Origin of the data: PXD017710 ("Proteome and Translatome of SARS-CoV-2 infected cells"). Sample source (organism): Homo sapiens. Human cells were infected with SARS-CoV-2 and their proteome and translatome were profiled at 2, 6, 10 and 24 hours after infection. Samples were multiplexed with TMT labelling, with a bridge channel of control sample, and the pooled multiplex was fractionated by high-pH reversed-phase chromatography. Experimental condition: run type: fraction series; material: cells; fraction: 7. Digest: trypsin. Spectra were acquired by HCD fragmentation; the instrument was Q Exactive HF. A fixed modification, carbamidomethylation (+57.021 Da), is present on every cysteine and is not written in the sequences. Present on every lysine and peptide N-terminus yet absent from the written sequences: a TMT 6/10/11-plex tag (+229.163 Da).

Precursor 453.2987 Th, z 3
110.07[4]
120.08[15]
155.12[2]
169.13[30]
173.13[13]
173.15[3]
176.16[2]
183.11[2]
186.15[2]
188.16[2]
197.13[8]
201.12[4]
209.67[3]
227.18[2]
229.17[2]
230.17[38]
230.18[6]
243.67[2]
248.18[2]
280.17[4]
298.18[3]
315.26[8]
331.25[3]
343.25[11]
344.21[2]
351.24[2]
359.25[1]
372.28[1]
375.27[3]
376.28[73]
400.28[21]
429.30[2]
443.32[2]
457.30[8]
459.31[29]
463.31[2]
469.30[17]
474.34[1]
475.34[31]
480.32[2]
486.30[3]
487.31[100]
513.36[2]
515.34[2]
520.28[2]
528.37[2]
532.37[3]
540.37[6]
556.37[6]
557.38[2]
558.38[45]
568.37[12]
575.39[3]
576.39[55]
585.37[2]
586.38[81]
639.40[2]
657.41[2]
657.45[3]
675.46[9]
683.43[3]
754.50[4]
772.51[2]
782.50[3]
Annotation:
y_1 +K: 376.28
y_2 +V: 475.34
y_3 +T: 576.39
y_4 +V: 675.46
y_5 +P: 772.51
b_1 +L: 343.25
b_2 +G: 400.28
b_3 +S: 487.31
b_4 +V: 586.38
b_5 +P: 683.43
b_6 +V: 782.50
y_1-NH3: 359.25
y_3-H2O: 558.38
y_4-H2O: 657.45
y_5-H2O: 754.50
b_3-H2O: 469.30
b_4-H2O: 568.37
a_1: 315.26
a_2: 372.28
a_3: 459.31
internal-VP-CO: 169.13
internal-VT-CO: 173.13
internal-VT-H2O: 183.11
internal-VP: 197.13
internal-VT: 201.12
internal-PVT-H2O: 280.17
internal-PVT: 298.18
whole tag: 230.17
Best match: LGSVPVTVK (prob. 99%)
Modified residues: only the fixed ones
Formula: C57[13C]8H114N12[15N]2O16
Calculated mass: 1356.8746 Da
Matched intensity: 85%
Bonds covered: 8 of 8
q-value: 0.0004
Source protein: TRPM8 channel-associated factor 1 (TCAF1, Q9Y4C2)
Residues: 624-632
Order not fixed by the main ion series: none